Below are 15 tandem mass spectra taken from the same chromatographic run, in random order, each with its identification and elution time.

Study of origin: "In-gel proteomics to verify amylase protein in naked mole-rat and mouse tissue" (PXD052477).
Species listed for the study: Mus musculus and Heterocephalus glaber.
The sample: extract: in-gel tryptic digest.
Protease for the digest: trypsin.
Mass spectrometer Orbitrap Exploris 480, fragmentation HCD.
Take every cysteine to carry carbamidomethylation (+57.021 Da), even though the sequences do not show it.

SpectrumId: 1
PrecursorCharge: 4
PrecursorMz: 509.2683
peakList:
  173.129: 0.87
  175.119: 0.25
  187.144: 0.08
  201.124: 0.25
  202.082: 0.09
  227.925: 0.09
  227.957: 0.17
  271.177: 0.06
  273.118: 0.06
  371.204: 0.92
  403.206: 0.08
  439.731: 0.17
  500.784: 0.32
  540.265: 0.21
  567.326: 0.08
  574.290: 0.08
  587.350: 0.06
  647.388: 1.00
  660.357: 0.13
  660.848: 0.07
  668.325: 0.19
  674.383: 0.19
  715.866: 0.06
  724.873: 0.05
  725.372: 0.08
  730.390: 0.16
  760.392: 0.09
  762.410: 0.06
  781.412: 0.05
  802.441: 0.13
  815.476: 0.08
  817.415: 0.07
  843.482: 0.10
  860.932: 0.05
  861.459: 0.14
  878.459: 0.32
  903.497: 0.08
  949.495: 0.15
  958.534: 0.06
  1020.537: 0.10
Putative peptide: SLLSNAEGNKAAPIQHNNR (confidence 99%)
What each peak is:
* 173.13 = a2
* 175.12 = y1
* 201.12 = b2
* 202.08 = internal-SN
* 271.18 = internal-KAA
* 273.12 = internal-SNA
* 403.21 = y3
* 439.73 = y7(2+)
* 540.27 = y4
* 574.29 = y16(3+)
* 660.36 = y12(2+)
* 668.33 = y5
* 715.87 = y13-H2O(2+)
* 724.87 = y13(2+)
* 725.37 = y13(2+) M+1
* 760.39 = y14(2+)
* 781.41 = y6
* 817.42 = y15(2+)
* 860.93 = y16(2+)
* 878.46 = y7
* 949.50 = y8
* 1020.54 = y9
Further peaks fit a co-eluting peptide: RVDPVYIR (2+), giving b3 371.20, b5 567.33, y5 647.39, b6 730.39
tR = 25.6 min

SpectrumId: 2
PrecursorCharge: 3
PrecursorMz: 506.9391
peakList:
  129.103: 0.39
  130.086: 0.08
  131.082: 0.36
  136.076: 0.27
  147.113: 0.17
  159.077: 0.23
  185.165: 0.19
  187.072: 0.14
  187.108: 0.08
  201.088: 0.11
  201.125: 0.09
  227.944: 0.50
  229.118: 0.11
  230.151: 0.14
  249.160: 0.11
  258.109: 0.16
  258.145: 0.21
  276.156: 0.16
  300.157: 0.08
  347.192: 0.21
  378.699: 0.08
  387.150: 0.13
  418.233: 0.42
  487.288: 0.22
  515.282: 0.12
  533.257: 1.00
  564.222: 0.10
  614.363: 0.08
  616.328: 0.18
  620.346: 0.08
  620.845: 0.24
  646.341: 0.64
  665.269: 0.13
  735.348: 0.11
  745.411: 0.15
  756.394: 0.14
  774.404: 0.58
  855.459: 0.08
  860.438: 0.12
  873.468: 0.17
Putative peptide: SATKVTADVIDAAEK (confidence 99%)
What each peak is:
* 129.10 = y1-H2O
* 130.09 = y1-NH3
* 131.08 = a2
* 147.11 = y1
* 159.08 = b2
* 187.07 = internal-AD
* 201.09 = internal-AE
* 201.13 = internal-VT
* 229.12 = internal-ID
* 230.15 = internal-TK
* 258.11 = internal-DAA
* 258.15 = y2-H2O
* 276.16 = y2
* 300.16 = internal-IDA
* 347.19 = y3
* 378.70 = b8-H2O(2+)
* 387.15 = internal-DAAE
* 418.23 = y4
* 487.29 = b5
* 533.26 = y5
* 646.34 = y6
* 745.41 = y7
* 756.39 = b8-H2O
* 774.40 = b8
* 855.46 = b9-H2O
* 860.44 = y8
* 873.47 = b9
tR = 31.5 min

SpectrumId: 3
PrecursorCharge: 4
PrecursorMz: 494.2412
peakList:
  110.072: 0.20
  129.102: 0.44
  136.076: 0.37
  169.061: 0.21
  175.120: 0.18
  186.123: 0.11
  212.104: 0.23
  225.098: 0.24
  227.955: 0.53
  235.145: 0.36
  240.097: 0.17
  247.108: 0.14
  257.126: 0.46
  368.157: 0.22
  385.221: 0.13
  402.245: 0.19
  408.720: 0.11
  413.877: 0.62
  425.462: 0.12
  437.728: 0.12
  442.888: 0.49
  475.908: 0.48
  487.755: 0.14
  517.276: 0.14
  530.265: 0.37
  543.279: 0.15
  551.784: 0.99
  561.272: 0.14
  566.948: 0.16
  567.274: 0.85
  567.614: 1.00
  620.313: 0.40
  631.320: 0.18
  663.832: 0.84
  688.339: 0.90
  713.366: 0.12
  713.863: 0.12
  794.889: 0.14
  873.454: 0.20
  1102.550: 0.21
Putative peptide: EGAQYVSHGATGKGNDQVR (confidence 99%)
What each peak is:
* 110.07 = Imm-H
* 136.08 = Imm-Y
* 169.06 = b2-H2O
* 175.12 = y1
* 186.12 = internal-GK
* 225.10 = internal-SH
* 240.10 = b3-H2O
* 257.13 = internal-GAQ
* 368.16 = b4-H2O
* 385.22 = y3-NH3
* 402.25 = y3
* 408.72 = y7(2+)
* 413.88 = y12(3+)
* 442.89 = y13(3+)
* 475.91 = y14(3+)
* 487.76 = y9(2+)
* 517.28 = y4
* 530.27 = y15(3+)
* 543.28 = y11-NH3(2+)
* 551.78 = y11(2+)
* 620.31 = y12(2+)
* 631.32 = y5
* 663.83 = y13(2+)
* 688.34 = y6
* 713.37 = y14(2+)
* 713.86 = y14(2+) M+1
* 794.89 = y15(2+)
* 873.45 = y8
* 1102.55 = y11
tR = 14.1 min

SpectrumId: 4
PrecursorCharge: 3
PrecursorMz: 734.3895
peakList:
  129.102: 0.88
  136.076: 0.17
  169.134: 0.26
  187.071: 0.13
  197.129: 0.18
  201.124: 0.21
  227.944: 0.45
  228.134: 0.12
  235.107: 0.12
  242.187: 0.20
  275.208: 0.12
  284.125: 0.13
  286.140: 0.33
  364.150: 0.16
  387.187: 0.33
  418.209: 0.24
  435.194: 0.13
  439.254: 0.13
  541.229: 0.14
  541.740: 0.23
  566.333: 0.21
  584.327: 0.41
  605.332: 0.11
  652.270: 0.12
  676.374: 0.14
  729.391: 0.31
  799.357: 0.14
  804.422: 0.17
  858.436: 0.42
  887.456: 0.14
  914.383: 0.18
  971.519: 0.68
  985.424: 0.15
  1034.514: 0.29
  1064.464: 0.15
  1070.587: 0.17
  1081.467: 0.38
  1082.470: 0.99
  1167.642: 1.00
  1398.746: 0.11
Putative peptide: LKAYEAQTEPVLEYYQKK (confidence 99%)
What each peak is:
* 129.10 = y1-H2O
* 136.08 = Imm-Y
* 169.13 = internal-PV-CO
* 197.13 = internal-PV
* 235.11 = internal-AY
* 242.19 = b2
* 275.21 = y2
* 364.15 = internal-AYE
* 439.25 = internal-EPVL
* 566.33 = y4
* 584.33 = y9(2+)
* 605.33 = b5
* 676.37 = b6
* 729.39 = y5
* 804.42 = b7
* 858.44 = y6
* 887.46 = b8-H2O
* 971.52 = y7
* 1034.51 = b9
* 1070.59 = y8
* 1167.64 = y9
tR = 36.2 min

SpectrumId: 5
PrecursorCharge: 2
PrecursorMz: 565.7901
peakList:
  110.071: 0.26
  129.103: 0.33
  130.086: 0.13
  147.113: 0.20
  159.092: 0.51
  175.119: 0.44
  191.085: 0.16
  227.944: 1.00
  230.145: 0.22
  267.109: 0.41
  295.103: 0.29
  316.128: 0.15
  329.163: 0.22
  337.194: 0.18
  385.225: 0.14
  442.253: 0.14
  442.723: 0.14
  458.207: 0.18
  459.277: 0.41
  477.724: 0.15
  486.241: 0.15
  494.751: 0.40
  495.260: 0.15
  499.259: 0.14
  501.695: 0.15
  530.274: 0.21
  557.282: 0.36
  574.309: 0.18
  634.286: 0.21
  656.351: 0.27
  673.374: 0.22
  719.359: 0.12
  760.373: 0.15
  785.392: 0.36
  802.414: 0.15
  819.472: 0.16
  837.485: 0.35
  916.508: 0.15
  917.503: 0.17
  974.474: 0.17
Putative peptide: AAWEVDAGRR (confidence 99%)
What each peak is:
* 159.09 = Imm-W
* 175.12 = y1
* 329.16 = b3
* 337.19 = y6(2+)
* 442.25 = y4-NH3
* 458.21 = b4
* 459.28 = y4
* 486.24 = y8-NH3(2+)
* 494.75 = y8(2+)
* 530.27 = y9(2+)
* 557.28 = b5
* 574.31 = y5
* 656.35 = y6-NH3
* 673.37 = y6
* 785.39 = y7-NH3
* 802.41 = y7
tR = 23.9 min

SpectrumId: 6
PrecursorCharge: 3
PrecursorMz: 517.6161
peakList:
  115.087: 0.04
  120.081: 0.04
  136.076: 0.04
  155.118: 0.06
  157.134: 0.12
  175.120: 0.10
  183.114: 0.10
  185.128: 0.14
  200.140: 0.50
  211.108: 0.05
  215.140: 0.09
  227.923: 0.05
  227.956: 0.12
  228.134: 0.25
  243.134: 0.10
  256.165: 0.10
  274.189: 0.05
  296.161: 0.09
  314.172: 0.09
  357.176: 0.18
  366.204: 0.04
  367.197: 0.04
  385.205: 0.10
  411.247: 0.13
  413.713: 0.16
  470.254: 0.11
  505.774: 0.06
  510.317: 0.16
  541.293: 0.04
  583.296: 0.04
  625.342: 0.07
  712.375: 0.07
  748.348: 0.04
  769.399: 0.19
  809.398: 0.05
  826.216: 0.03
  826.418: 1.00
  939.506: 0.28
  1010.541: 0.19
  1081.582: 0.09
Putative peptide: NLELAALGGSDVHVR (confidence 99%)
What each peak is:
* 157.13 = internal-LA-CO
* 175.12 = y1
* 185.13 = internal-LA
* 200.14 = a2
* 211.11 = b2-NH3
* 215.14 = internal-LE-CO
* 228.13 = b2
* 243.13 = internal-LE
* 256.17 = internal-LAA
* 274.19 = y2
* 296.16 = internal-ELA-H2O
* 314.17 = internal-ELA
* 357.18 = b3
* 385.21 = y7(2+)
* 411.25 = y3
* 413.71 = y8(2+)
* 505.77 = y10(2+)
* 510.32 = y4
* 541.29 = b5
* 625.34 = y5
* 712.38 = y6
* 769.40 = y7
* 809.40 = y8-NH3
* 826.42 = y8
* 939.51 = y9
* 1010.54 = y10
* 1081.58 = y11
tR = 40.7 min

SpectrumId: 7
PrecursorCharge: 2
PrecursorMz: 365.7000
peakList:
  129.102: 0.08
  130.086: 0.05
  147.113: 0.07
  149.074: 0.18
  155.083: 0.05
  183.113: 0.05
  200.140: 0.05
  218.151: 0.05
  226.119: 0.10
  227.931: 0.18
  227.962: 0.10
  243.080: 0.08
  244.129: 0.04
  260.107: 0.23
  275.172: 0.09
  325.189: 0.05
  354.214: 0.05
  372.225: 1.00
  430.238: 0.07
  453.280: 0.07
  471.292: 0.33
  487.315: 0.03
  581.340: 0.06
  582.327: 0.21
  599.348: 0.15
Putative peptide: MQVPGAK (confidence 99%)
What each peak is:
* 129.10 = y1-H2O
* 130.09 = y1-NH3
* 147.11 = y1
* 155.08 = internal-PG
* 200.14 = y2-H2O
* 218.15 = y2
* 226.12 = internal-PGA
* 243.08 = b2-NH3
* 260.11 = b2
* 275.17 = y3
* 325.19 = internal-QVP
* 354.21 = y4-H2O
* 372.23 = y4
* 471.29 = y5
* 582.33 = y6-NH3
* 599.35 = y6
tR = 19.4 min

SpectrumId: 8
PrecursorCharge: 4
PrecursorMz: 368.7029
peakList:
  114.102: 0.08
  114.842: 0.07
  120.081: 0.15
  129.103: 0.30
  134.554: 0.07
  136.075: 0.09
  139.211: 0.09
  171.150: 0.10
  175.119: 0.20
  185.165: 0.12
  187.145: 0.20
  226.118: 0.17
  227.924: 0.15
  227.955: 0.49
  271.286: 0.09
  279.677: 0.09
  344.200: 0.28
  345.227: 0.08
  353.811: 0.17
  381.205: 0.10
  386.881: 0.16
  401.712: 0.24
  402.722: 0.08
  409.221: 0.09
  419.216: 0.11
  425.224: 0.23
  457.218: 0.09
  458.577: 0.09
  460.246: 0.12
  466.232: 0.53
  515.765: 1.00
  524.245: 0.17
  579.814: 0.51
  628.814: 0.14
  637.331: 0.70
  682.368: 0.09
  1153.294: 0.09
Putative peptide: VVDKVEDEVQRR (confidence 99%)
What each peak is:
* 171.15 = a2
* 175.12 = y1
* 279.68 = y4(2+)
* 344.20 = y5(2+)
* 386.88 = y9(3+)
* 401.71 = y6(2+)
* 425.22 = y10(3+)
* 466.23 = y7(2+)
* 515.77 = y8(2+)
* 579.81 = y9(2+)
* 628.81 = y10-NH3(2+)
* 637.33 = y10(2+)
tR = 19.1 min

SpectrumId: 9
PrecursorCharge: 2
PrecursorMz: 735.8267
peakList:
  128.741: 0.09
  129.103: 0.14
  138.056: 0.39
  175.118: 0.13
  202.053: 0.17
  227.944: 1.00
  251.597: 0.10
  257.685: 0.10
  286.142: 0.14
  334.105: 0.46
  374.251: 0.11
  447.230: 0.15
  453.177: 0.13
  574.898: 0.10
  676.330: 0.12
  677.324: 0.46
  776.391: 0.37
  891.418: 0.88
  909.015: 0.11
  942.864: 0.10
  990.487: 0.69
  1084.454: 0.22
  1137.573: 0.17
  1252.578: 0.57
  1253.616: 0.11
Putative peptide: AM[Oxidation]DFVDVTESNAR (confidence 90%)
What each peak is:
* 175.12 = y1
* 334.11 = b3
* 447.23 = y4
* 677.32 = y6
* 776.39 = y7
* 891.42 = y8
* 990.49 = y9
* 1137.57 = y10
* 1252.58 = y11
tR = 32.8 min

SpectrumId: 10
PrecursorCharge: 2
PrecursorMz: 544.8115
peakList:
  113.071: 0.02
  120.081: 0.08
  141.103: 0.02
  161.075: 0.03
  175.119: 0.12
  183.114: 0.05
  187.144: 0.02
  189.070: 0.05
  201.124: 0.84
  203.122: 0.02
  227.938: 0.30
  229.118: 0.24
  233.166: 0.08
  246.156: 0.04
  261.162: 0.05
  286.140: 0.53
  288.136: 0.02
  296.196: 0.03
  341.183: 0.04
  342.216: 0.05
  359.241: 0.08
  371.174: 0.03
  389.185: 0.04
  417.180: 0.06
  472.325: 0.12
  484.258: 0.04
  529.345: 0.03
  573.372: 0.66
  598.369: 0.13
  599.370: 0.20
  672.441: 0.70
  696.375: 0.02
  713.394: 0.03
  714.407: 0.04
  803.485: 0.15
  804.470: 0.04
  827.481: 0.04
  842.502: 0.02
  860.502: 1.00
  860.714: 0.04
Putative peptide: DLGMVTILAR (confidence 99%)
What each peak is:
* 161.08 = internal-GM-CO
* 175.12 = y1
* 189.07 = internal-GM
* 201.12 = a2
* 229.12 = b2
* 246.16 = y2
* 286.14 = b3
* 288.14 = internal-GMV
* 342.22 = y3-NH3
* 359.24 = y3
* 389.19 = a4
* 417.18 = b4
* 472.33 = y4
* 573.37 = y5
* 672.44 = y6
* 803.49 = y7
* 860.50 = y8
tR = 46.7 min

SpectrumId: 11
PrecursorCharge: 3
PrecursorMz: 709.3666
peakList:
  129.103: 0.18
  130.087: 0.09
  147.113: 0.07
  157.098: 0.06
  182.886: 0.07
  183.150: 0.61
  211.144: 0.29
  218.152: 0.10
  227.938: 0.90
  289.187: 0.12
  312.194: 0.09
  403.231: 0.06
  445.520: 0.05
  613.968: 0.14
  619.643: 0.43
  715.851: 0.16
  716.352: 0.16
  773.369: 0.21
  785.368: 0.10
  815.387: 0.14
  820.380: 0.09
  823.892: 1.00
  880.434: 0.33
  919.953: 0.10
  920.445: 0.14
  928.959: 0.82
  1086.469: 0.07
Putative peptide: VGIPITDENGNRLGESANAAK (confidence 99%)
What each peak is:
* 129.10 = a2
* 130.09 = y1-NH3
* 147.11 = y1
* 157.10 = b2
* 183.15 = internal-IP-CO
* 211.14 = internal-IP
* 218.15 = y2
* 289.19 = y3
* 312.19 = internal-PIT
* 403.23 = y4
* 619.64 = y18(3+)
* 715.85 = y14(2+)
* 716.35 = y14(2+) M+1
* 773.37 = y15(2+)
* 823.89 = y16(2+)
* 880.43 = y17(2+)
* 919.95 = y18-H2O(2+)
* 920.45 = y18-NH3(2+)
* 928.96 = y18(2+)
tR = 35.0 min

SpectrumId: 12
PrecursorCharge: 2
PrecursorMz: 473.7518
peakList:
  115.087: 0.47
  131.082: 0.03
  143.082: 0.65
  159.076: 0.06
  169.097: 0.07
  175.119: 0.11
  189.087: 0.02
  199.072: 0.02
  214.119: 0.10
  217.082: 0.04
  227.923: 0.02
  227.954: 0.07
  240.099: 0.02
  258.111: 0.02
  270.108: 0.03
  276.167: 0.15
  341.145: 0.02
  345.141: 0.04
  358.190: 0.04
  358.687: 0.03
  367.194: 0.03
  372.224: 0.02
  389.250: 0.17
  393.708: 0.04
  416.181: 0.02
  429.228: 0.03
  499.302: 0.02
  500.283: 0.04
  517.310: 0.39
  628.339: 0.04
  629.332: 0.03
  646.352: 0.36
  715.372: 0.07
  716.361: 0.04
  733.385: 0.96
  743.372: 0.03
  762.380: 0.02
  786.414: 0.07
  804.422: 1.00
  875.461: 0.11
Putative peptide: AAASEQLTR (confidence 99%)
What each peak is:
* 115.09 = a2
* 131.08 = internal-AS-CO
* 143.08 = b2
* 159.08 = internal-AS
* 175.12 = y1
* 189.09 = internal-SE-CO
* 199.07 = internal-SE-H2O
* 214.12 = b3
* 217.08 = internal-SE
* 240.10 = internal-EQ-H2O
* 258.11 = internal-EQ
* 276.17 = y2
* 345.14 = internal-SEQ
* 358.19 = y6-H2O(2+)
* 358.69 = y6-NH3(2+)
* 367.19 = y6(2+)
* 372.22 = y3-NH3
* 389.25 = y3
* 393.71 = y7-H2O(2+)
* 416.18 = internal-ASEQ
* 429.23 = y8-H2O(2+)
* 499.30 = y4-H2O
* 500.28 = y4-NH3
* 517.31 = y4
* 628.34 = y5-H2O
* 629.33 = y5-NH3
* 646.35 = y5
* 715.37 = y6-H2O
* 716.36 = y6-NH3
* 733.39 = y6
* 786.41 = y7-H2O
* 804.42 = y7
* 875.46 = y8
tR = 14.5 min

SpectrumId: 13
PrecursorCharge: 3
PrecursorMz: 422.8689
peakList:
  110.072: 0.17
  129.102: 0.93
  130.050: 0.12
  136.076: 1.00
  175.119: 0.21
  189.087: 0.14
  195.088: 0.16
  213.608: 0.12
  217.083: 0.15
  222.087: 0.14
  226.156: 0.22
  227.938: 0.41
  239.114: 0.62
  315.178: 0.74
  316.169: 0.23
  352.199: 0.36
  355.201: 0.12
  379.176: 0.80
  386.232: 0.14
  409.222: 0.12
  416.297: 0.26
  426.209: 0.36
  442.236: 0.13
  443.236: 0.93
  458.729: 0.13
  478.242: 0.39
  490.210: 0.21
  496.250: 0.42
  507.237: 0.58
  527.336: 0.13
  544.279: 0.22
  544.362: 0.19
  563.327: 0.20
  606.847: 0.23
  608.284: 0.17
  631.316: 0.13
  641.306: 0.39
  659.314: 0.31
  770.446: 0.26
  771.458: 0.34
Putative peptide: THLGSYTQGM[Oxidation]R (confidence 99%)
What each peak is:
* 110.07 = Imm-H
* 136.08 = Imm-Y
* 175.12 = y1
* 239.11 = b2
* 315.18 = y3-CH4SO
* 352.20 = b3
* 379.18 = y3
* 409.22 = b4
* 443.24 = y4-CH4SO
* 478.24 = b5-H2O
* 490.21 = y4-NH3
* 496.25 = b5
* 507.24 = y4
* 608.28 = y5
* 641.31 = b6-H2O
* 659.31 = b6
tR = 15.4 min

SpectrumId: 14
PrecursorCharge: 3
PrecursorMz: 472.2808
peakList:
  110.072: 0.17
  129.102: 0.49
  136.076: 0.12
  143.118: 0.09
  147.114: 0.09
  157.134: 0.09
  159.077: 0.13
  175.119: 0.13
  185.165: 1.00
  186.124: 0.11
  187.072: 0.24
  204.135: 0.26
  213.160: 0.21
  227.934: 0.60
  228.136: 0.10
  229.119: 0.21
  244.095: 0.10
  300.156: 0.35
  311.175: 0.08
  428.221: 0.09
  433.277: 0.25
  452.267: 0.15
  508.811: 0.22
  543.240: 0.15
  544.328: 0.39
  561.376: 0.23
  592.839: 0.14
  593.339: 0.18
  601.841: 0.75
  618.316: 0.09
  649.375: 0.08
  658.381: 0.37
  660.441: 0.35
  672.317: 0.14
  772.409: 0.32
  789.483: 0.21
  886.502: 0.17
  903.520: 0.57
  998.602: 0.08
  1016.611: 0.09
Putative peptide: VLDALNEVKTKGK (confidence 99%)
What each peak is:
* 129.10 = y1-H2O
* 147.11 = y1
* 159.08 = internal-DA-CO
* 185.17 = a2
* 186.12 = y2-H2O
* 187.07 = internal-DA
* 204.14 = y2
* 213.16 = b2
* 228.14 = internal-LN
* 229.12 = internal-LD
* 244.10 = internal-NE
* 300.16 = internal-LDA
* 433.28 = y4
* 452.27 = y8(2+)
* 508.81 = y9(2+)
* 544.33 = y10(2+)
* 561.38 = y5
* 592.84 = y11-H2O(2+)
* 593.34 = y11-H2O(2+) M+1
* 601.84 = y11(2+)
* 649.38 = y12-H2O(2+)
* 658.38 = y12(2+)
* 660.44 = y6
* 789.48 = y7
* 886.50 = y8-NH3
* 903.52 = y8
* 998.60 = y9-H2O
* 1016.61 = y9
tR = 27.8 min

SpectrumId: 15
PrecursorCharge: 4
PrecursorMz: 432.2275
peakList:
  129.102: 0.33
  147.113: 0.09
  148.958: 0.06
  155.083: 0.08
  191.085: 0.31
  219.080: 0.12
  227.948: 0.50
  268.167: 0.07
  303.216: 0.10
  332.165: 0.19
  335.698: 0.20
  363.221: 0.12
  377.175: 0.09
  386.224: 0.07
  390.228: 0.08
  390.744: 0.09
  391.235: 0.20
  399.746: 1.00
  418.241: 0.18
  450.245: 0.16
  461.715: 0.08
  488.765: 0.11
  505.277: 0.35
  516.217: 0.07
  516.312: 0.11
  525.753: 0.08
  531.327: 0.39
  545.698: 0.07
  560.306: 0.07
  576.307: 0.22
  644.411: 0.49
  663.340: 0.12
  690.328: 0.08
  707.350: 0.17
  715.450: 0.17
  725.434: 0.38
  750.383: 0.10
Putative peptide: KSPHLLGAGDSSASDRK (confidence 99%)
What each peak is:
* 129.10 = y1-H2O
* 147.11 = y1
* 303.22 = y2
* 418.24 = y3
* 450.25 = b4
* 461.72 = y9(2+)
* 488.77 = b10(2+)
* 505.28 = y4
* 525.75 = y11(2+)
* 576.31 = y5
* 663.34 = y6
* 707.35 = y14(2+)
* 750.38 = y7
tR = 15.2 min